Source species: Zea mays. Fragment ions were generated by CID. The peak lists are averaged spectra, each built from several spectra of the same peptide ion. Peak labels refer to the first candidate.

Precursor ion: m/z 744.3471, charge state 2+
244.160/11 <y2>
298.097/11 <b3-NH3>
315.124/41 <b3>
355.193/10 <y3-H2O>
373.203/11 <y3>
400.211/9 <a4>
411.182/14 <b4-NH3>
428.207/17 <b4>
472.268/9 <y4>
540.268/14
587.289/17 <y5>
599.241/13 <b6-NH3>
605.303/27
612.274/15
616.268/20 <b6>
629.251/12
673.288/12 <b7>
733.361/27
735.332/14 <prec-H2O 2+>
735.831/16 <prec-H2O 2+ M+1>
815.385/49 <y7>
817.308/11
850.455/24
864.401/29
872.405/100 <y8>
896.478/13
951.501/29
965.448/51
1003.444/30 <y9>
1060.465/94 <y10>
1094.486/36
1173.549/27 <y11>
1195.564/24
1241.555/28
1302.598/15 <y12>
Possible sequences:
- GQELGMGPMDVEPK [secure]
Calculated mass: 1486.6796 Da
Cleavages seen: 10 of 13
Residues whose order the peaks leave open: G1-Q2, P8-M9, P13-K14